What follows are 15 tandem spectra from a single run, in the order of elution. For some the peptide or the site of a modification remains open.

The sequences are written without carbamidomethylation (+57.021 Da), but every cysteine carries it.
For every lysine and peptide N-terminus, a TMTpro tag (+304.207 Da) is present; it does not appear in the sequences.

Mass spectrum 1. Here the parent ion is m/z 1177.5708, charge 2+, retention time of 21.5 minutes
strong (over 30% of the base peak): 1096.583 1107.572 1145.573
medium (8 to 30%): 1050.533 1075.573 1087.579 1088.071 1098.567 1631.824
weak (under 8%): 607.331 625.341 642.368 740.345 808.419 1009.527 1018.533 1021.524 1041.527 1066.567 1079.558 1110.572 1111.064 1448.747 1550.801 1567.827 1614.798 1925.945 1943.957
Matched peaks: {"642.368": "y5-H3PO4", "740.345": "y5", "808.419": "b4", "1041.527": "b14-H3PO4(2+)", "1145.573": "parent-CH4SO(2+)", "1448.747": "y11-H3PO4", "1550.801": "b10-CH4SO", "1614.798": "b10", "1925.945": "b13-H3PO4"}
Putative IDs:
* QVM[Oxidation]EQQHRQES[Phospho]LERR (prob. 0.90)
Precursor mass error: -0.5 ppm
Matched intensity: 18%
Source protein: Ena/VASP-like protein (Evl, P70429)
Position in protein: 140-154
Taxon: Mus musculus

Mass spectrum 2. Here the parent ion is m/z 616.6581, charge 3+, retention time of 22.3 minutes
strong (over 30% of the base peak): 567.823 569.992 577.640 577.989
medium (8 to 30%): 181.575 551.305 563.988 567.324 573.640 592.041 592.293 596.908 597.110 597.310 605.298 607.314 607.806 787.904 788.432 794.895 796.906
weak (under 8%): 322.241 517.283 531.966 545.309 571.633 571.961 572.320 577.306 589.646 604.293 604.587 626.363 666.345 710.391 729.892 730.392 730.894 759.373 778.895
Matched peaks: {"517.283": "y4", "666.345": "b7(2+)", "710.391": "b9-H3PO4(2+)", "759.373": "b9(2+)", "788.432": "b10-H3PO4(2+)"}
Putative IDs:
* SKPAGS[Phospho]DGERR (prob. 0.55)
* S[Phospho]KPAGSDGERR (prob. 0.35)
Source protein: Heterogeneous nuclear ribonucleoprotein U-like protein 2 (Hnrnpul2, Q00PI9)
Position in protein: 186-196
Taxon: Mus musculus

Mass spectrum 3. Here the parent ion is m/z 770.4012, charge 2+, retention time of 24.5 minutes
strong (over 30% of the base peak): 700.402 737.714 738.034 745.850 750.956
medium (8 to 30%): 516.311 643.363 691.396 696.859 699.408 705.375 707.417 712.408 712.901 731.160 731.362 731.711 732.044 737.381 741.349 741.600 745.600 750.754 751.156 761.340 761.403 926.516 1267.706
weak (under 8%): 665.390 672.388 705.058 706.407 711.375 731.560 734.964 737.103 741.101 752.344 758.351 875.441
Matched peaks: {"516.311": "b3-H3PO4", "700.402": "b5-H3PO4", "761.403": "parent-H2O(2+)", "926.516": "y8", "1267.706": "b10-H3PO4"}
Putative IDs:
* AAS[Phospho]PSPQSVRR (prob. 0.85)
* anything else (prob. 0.15)
Precursor mass error: -0.8 ppm
Matched intensity: 23%
Source protein: Serine/arginine repetitive matrix protein 1 (Srrm1, Q52KI8)
Position in protein: 777-787
Taxon: Mus musculus

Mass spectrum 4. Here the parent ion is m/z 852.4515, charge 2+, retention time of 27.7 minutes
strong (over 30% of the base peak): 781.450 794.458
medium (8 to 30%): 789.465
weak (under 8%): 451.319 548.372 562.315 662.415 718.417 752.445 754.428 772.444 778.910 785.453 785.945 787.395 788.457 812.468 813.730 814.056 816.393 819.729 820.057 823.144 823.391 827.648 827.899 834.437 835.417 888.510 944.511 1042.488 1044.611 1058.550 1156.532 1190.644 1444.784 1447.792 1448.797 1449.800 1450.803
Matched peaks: {"451.319": "y1", "548.372": "y2", "562.315": "b3-H3PO4", "662.415": "y3", "718.417": "b4-H3PO4", "816.393": "b4", "888.510": "y5", "944.511": "b6-H3PO4", "1042.488": "b6", "1044.611": "y6", "1058.550": "b7-H3PO4", "1156.532": "b7"}
Putative IDs:
* S[Phospho]TSRPENPK (prob. 0.45)
* STS[Phospho]RPENPK (prob. 0.35)
* ST[Phospho]SRPENPK (prob. 0.15)
Source protein: Glucocorticoid receptor (Nr3c1, P06537)
Position in protein: 150-158
Taxon: Mus musculus

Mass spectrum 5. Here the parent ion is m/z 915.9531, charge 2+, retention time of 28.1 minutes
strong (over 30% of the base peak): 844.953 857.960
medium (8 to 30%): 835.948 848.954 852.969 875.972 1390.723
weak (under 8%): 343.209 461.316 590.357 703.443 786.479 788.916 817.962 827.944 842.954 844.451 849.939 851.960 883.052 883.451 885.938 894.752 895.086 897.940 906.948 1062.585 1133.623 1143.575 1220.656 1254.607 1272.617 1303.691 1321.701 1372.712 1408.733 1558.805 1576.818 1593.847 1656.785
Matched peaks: {"343.209": "y3", "461.316": "b1", "590.357": "b2", "703.443": "b3", "786.479": "b4-H2O", "906.948": "parent-H2O(2+)", "1062.585": "b7", "1133.623": "b8", "1143.575": "y12-H3PO4", "1220.656": "b9", "1272.617": "y13-H3PO4", "1303.691": "b10-H2O", "1321.701": "b10", "1390.723": "b11-H3PO4", "1558.805": "b13-H3PO4", "1656.785": "b13"}
Putative IDs:
* RELTGSNASTS[Phospho]PAR (prob. 0.90)
Precursor mass error: -2.2 ppm
Matched intensity: 14%
Source protein: Bromodomain adjacent to zinc finger domain protein 2A (Baz2a, Q91YE5)
Position in protein: 1164-1177
Taxon: Mus musculus

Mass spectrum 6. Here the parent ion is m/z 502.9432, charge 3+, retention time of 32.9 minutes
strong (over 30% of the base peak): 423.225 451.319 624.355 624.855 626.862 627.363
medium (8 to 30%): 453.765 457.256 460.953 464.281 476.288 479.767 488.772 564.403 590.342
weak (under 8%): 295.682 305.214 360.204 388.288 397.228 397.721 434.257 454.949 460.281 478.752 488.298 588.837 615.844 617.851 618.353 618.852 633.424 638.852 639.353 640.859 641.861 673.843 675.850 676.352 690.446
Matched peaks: {"295.682": "b2(2+)", "305.214": "intact tag", "360.204": "b3(2+)", "423.225": "b5-H3PO4(2+)", "434.257": "b1", "451.319": "y1", "479.767": "b6-H3PO4(2+)", "488.298": "y6-H3PO4(2+)", "564.403": "y2", "633.424": "y3-H3PO4", "690.446": "y4-H3PO4"}
Putative IDs:
* EREGS[Phospho]LK (prob. 0.99)
Precursor mass error: -1.5 ppm
Matched intensity: 22%
Source protein: Brefeldin A-inhibited guanine nucleotide-exchange protein 2 (Arfgef2, A2A5R2)
Position in protein: 1027-1033
Taxon: Mus musculus

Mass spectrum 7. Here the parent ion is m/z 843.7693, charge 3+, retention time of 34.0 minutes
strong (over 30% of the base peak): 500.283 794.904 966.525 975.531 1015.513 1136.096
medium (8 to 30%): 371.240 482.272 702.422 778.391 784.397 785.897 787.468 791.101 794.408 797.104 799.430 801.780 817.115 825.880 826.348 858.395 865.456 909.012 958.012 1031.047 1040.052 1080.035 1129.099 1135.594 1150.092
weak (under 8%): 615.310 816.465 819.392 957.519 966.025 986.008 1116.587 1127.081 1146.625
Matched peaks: {"371.240": "y3", "482.272": "y4-H2O", "500.283": "y4", "615.310": "y5", "702.422": "b4-H3PO4", "787.468": "b9-H3PO4(2+)", "799.430": "y11-H2O(2+)", "816.465": "b5-H3PO4", "858.395": "y7", "865.456": "y12(2+)", "909.012": "b11-H3PO4(2+)", "966.525": "b12-H3PO4(2+)", "986.008": "y15-H3PO4(2+)", "1015.513": "b12(2+)", "1031.047": "b13-H3PO4(2+)", "1080.035": "b13(2+)", "1129.099": "b15-H3PO4(2+)"}
Putative IDs:
* RTAS[Phospho]NPKVENEDEPVR (prob. 0.80)
* RT[Phospho]ASNPKVENEDEPVR (prob. 0.20)
Source protein: Isoform 2 of Phosphatidylinositol 4-kinase beta (Pi4kb, Q8BKC8-2)
Position in protein: 291-306
Taxon: Mus musculus

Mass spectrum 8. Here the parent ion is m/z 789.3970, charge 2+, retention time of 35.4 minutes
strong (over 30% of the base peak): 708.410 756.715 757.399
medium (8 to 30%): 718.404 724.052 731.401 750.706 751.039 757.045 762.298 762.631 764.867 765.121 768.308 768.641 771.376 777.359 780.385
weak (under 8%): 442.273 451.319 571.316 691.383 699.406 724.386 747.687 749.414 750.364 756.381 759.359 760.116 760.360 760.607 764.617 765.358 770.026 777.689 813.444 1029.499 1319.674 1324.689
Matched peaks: {"442.273": "b1", "451.319": "y1", "571.316": "b2", "757.399": "parent-CH4SO(2+)", "765.358": "y3", "813.444": "b4", "1029.499": "b6-H3PO4"}
Putative IDs:
* HELEM[Oxidation]S[Phospho]K (prob. 0.90)
Precursor mass error: -1.5 ppm
Matched intensity: 11%

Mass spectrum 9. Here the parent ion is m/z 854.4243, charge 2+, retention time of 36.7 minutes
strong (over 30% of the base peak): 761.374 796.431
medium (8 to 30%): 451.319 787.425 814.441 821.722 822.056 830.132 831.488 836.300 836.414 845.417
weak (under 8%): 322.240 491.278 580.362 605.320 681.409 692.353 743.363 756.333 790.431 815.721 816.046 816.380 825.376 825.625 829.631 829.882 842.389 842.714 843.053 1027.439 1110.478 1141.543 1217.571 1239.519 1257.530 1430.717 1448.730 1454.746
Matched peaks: {"451.319": "y1", "491.278": "b2", "580.362": "y2", "605.320": "b4", "681.409": "y3", "692.353": "b5", "761.374": "b6-H3PO4", "831.488": "y5-H2O", "845.417": "parent-H2O(2+)", "1027.439": "b8", "1110.478": "b9-H2O", "1217.571": "y9", "1239.519": "b10-H2O", "1257.530": "b10"}
Putative IDs:
* GEGGSS[Phospho]PATEK (prob. 0.98)
Precursor mass error: -1.9 ppm
Matched intensity: 26%
Source protein: Protein ITPRID2 (Itprid2, Q922B9)
Position in protein: 311-321
Taxon: Mus musculus

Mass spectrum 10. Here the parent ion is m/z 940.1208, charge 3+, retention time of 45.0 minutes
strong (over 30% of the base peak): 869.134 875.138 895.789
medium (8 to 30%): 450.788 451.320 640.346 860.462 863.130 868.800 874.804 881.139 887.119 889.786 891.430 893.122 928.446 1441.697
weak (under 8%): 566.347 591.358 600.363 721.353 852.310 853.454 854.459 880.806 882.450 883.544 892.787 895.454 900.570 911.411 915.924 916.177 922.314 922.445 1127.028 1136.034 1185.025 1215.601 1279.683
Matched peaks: {"450.788": "b5-H3PO4(2+)", "451.320": "y1", "566.347": "y2", "640.346": "b8-H3PO4(2+)", "721.353": "y11(2+)", "853.454": "y5", "900.570": "b5-H3PO4", "1215.601": "y9", "1279.683": "b8-H3PO4", "1441.697": "y11"}
Putative IDs:
* RSRLT[Phospho]PTT[Phospho]PESSSTGTEDK (prob. 0.55)
* RS[Phospho]RLTPTT[Phospho]PESSSTGTEDK (prob. 0.30)
* anything else (prob. 0.15)
Source protein: Sequestosome-1 (Sqstm1, Q64337)
Position in protein: 265-283
Taxon: Mus musculus

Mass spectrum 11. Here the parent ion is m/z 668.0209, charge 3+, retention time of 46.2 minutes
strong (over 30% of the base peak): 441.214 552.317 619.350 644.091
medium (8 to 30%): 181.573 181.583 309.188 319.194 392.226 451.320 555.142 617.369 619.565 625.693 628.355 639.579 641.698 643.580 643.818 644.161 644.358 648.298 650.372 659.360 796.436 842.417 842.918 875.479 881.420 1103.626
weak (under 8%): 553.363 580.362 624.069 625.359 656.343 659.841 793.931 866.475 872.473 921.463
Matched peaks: {"309.188": "b3-H3PO4(2+)", "441.214": "b5-H2O(2+)", "451.320": "y1", "552.317": "y7(2+)", "580.362": "y2", "617.369": "b3-H3PO4", "644.358": "y9(2+)", "796.436": "y4", "881.420": "b5-H2O", "1103.626": "y7"}
Putative IDs:
* RSS[Phospho]PSPPLSEEK (prob. 0.75)
* RS[Phospho]SPSPPLSEEK (prob. 0.15)
Source protein: Sorting nexin-11 (Snx11, Q91WL6)
Position in protein: 190-201
Taxon: Mus musculus

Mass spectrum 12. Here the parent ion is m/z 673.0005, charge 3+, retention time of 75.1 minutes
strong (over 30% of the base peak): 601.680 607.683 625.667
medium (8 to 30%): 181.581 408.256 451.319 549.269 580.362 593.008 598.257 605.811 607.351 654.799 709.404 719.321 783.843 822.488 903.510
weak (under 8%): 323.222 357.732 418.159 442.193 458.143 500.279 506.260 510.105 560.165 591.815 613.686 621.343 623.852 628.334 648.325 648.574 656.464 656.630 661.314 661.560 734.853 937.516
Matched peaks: {"323.222": "b3(2+)", "357.732": "b4-H3PO4(2+)", "408.256": "b5-H3PO4(2+)", "451.319": "y1", "549.269": "b7-H3PO4(2+)", "580.362": "y2", "598.257": "b7(2+)", "605.811": "b8-H3PO4(2+)", "654.799": "b8(2+)", "709.404": "y3", "719.321": "b9(2+)", "734.853": "b10-H3PO4(2+)", "783.843": "b10(2+)", "822.488": "y4", "937.516": "y5"}
Putative IDs:
* RLAS[Phospho]TS[Phospho]DIEEK (prob. 0.90)
Precursor mass error: -1.5 ppm
Matched intensity: 33%
Source protein: Protein phosphatase 1 regulatory subunit 12A (Ppp1r12a, Q9DBR7)
Position in protein: 504-514
Taxon: Mus musculus

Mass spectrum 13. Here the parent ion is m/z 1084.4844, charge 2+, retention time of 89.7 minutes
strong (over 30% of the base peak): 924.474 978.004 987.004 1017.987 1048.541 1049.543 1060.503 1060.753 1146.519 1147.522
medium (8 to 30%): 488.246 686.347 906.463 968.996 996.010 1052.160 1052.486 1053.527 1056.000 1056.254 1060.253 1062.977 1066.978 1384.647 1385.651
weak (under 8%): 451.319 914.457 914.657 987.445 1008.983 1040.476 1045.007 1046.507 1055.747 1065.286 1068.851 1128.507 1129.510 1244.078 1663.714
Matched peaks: {"488.246": "y4", "686.347": "y6", "924.474": "b7-H3PO4", "1048.541": "y10-H3PO4", "1049.543": "y10-H3PO4+i", "1128.507": "y10-H2O", "1129.510": "y10-NH3", "1146.519": "y10", "1147.522": "y10+i", "1384.647": "b11-H3PO4"}
Putative IDs:
* FGSTGST[Phospho]PPVS[Phospho]PTPSER (prob. 0.35)
* FGS[Phospho]TGSTPPVS[Phospho]PTPSER (prob. 0.10)
* FGSTGS[Phospho]TPPVS[Phospho]PTPSER (prob. 0.10)
* FGST[Phospho]GSTPPVS[Phospho]PTPSER (prob. 0.05)
* anything else (prob. 0.40)

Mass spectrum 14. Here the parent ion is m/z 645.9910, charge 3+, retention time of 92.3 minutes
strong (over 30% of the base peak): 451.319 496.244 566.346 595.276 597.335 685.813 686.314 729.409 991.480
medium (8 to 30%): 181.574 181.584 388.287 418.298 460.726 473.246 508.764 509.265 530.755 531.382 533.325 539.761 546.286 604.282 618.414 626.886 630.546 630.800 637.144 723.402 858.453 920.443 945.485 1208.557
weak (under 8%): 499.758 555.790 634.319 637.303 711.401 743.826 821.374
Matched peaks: {"451.319": "y1", "473.246": "y5(2+)", "499.758": "y6-H2O(2+)", "508.764": "y6(2+)", "566.346": "y2", "711.401": "y3-H2O", "729.409": "y3", "821.374": "b4", "858.453": "y4", "920.443": "b5", "945.485": "y5", "991.480": "b6"}
Putative IDs:
* SY[Phospho]SVVASEYDK (prob. 0.90)
* SYS[Phospho]VVASEYDK (prob. 0.05)
Precursor mass error: -0.6 ppm
Matched intensity: 41%
Source protein: E3 ubiquitin-protein ligase MYCBP2 (Mycbp2, Q7TPH6)
Position in protein: 3548-3558
Taxon: Mus musculus

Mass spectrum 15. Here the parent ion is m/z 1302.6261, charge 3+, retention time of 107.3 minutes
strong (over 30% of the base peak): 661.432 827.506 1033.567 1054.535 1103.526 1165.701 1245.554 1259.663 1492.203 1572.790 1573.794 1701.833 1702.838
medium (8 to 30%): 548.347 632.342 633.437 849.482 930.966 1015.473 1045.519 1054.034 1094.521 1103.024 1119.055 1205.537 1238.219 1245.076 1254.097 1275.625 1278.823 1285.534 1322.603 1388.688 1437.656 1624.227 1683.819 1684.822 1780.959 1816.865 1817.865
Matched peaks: {"548.347": "b2", "632.342": "b8(2+)", "633.437": "a3", "661.432": "b3", "827.506": "b5-H3PO4", "849.482": "y7", "930.966": "b14-NH3(2+)", "1033.567": "y9", "1045.519": "b16(2+)", "1054.034": "b17-H3PO4(2+)", "1054.535": "b17-H3PO4(2+)+i", "1103.024": "b17(2+)", "1103.526": "b17(2+)+i", "1165.701": "b8-H3PO4", "1259.663": "y11", "1572.790": "y14", "1573.794": "b11-NH3", "1683.819": "y15-H2O", "1684.822": "y15-H2O+i", "1701.833": "y15", "1702.838": "b12-NH3", "1816.865": "y16", "1817.865": "y16+i"}
Putative IDs:
* SRIPS[Phospho]PLQPETEGTPDDEPSEPEPSPSTLIYR (prob. 0.90)
Precursor mass error: -0.4 ppm
Matched intensity: 74%
Source protein: Protein lin-37 homolog (Lin37, Q9D8N6)
Position in protein: 178-209
Taxon: Mus musculus

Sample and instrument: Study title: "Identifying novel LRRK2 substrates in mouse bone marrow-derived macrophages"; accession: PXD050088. Derived from Mus musculus. Sample conditions: material: bone marrow-derived macrophages. Enzyme: trypsin. Spectra were acquired by CID fragmentation; the instrument was Orbitrap Eclipse.